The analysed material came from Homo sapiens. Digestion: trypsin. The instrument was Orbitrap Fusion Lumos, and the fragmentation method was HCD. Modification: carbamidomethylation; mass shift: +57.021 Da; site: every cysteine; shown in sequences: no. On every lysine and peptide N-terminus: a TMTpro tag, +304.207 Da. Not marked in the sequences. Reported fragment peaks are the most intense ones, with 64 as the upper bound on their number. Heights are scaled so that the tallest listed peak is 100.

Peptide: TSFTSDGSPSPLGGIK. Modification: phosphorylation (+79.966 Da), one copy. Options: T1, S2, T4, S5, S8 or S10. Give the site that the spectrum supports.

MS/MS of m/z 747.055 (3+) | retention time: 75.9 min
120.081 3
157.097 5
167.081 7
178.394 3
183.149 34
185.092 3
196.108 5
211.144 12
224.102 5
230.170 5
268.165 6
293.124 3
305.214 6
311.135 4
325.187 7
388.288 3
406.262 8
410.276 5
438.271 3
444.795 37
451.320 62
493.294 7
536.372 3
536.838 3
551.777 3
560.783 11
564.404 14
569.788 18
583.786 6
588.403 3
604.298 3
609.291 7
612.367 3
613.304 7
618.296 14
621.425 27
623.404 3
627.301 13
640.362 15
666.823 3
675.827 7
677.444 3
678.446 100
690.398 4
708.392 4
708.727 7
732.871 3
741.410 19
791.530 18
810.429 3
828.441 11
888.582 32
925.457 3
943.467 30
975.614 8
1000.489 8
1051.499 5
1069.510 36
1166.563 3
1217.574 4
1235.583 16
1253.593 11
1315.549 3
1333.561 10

ion(s): y8++ at 536.838 and y7 at 975.614 | fits: S8 | does not fit: S10. A fit to b5 at 828.441, b6 at 943.467 and b7 at 1000.489 is obtained with S8 and not with S5. b4 at 741.410, b5 at 828.441 and b6 at 943.467 will fit S8 but will not fit T4. TSFTSDGS[Phospho]PSPLGGIK, with S8 as the site.

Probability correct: 99%
Explained peaks: 451.320 -> y1, 564.404 -> y2, 621.425 -> y3, 678.446 -> y4, 791.530 -> y5, 888.582 -> y6, 444.795 -> y6++, 975.614 -> y7, 536.838 -> y8++, 406.262 -> b1, 493.294 -> b2, 640.362 -> b3, 741.410 -> b4, 828.441 -> b5, 943.467 -> b6, 1000.489 -> b7, 810.429 -> b5-H2O, 925.457 -> b6-H2O, 1069.510 -> b8-H3PO4, 1166.563 -> b9-H3PO4, 1253.593 -> b10-H3PO4, 1333.561 -> b10-H2O, 612.367 -> a3, 157.097 -> internal PS-CO, 167.081 -> internal PS-H2O, 183.149 -> internal PL-CO, 185.092 -> internal PS, 211.144 -> internal PL, 268.165 -> internal PLG, 325.187 -> internal PLGG, 438.271 -> internal PLGGI, 120.081 -> immonium F, 305.214 -> cleaved tag